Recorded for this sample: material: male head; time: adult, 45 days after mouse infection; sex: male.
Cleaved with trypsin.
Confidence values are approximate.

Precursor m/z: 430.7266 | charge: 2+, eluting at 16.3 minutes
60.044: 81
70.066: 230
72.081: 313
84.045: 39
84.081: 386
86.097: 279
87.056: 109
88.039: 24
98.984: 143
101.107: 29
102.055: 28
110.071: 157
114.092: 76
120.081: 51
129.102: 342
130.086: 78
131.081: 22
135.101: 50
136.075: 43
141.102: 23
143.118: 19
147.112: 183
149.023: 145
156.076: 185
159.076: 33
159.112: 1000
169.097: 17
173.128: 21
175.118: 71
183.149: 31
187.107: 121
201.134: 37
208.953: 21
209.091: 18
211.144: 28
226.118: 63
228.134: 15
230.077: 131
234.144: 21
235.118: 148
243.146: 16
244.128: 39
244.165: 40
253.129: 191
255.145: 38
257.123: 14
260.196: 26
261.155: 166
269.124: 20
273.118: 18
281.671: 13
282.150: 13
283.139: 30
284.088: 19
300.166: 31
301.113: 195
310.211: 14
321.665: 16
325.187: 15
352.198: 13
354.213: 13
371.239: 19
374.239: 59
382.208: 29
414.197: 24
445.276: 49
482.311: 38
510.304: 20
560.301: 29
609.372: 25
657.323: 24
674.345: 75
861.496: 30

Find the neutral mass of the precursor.
(m/z − 1.00728) × 2 = 859.439 Da.

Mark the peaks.
147.11: y_1, 261.16: y_2, 374.24: y_3, 445.28: y_4, 560.30: y_5, 674.35: y_6, 187.11: b_2, 129.10: y_1-H2O, 130.09: y_1-NH3, 243.15: y_2-H2O, 244.13: y_2-NH3, 657.32: y_6-NH3, 169.10: b_2-H2O, 283.14: b_3-H2O, 60.04: a_1, 159.11: a_2, 228.13: LN internal, 230.08: ND internal, 301.11: NDA internal, 414.20: NDAL internal, 72.08: imm. V, 84.08: imm. K-NH3, 86.10: imm. L/I, 87.06: imm. N, 88.04: imm. D, 101.11: imm. K

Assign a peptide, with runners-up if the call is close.
SVNDALNK [very high]

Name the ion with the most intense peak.
The peak at m/z 159.112 is the ion a_2, which here means the first 2 residues (SV), charge 1+, minus CO.

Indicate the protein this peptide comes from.
Peptidase_M16 domain-containing protein (A0A5K4FEC2), residues 438 to 445; it is shared, with other genes numbering 1.